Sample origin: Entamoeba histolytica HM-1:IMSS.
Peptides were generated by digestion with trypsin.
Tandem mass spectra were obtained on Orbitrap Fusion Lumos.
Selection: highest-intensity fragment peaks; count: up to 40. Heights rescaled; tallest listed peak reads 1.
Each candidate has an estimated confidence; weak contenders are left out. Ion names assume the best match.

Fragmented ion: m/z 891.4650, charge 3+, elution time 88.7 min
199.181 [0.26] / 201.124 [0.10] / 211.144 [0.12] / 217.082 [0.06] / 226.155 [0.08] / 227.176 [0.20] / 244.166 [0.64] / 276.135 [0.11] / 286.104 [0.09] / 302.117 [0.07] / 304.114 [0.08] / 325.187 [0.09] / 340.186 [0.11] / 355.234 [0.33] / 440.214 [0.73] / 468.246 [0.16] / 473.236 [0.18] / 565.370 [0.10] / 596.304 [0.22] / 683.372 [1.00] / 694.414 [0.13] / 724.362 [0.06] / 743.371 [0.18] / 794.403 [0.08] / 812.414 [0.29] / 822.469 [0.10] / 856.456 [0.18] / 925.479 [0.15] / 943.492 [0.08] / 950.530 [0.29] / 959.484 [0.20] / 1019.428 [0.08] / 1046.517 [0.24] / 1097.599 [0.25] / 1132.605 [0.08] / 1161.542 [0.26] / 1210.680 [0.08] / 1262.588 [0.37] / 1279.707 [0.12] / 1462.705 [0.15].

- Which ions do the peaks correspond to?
  y2 at 244.166 | y4 at 473.236 | y6 at 683.372 | y7 at 812.414 | y8 at 959.484 | y9 at 1046.517 | y10 at 1161.542 | y11 at 1262.588 | y13 at 1462.705 | b2 at 227.176 | b3 at 355.234 | b5 at 565.370 | b6 at 694.414 | b7 at 822.469 | b8 at 950.530 | b9 at 1097.599 | b10 at 1210.680 | y2-H2O at 226.155 | y7-H2O at 794.403 | b11-H2O at 1279.707 | a2 at 199.181 | internal-IS at 201.124 | internal-PI at 211.144 | internal-TD at 217.082 | internal-QF at 276.135 | internal-TDS-H2O at 286.104 | internal-TDS at 304.114 | internal-PIN at 325.187 | internal-PIE at 340.186 | internal-PIND at 440.214 | internal-QPIE at 468.246 | internal-PIEQQ at 596.304 | internal-PIEQQF at 743.371

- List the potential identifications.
  LLQPIEQQFISITDSFEPINDPK
Confidence: secure, 99%
Other candidates: -

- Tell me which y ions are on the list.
  y2, y4, y6, y7, y8, y9, y10, y11 and y13.

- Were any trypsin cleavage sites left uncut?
  No missed cleavages.

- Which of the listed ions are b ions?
  b2, b3, b5, b6, b7, b8, b9 and b10.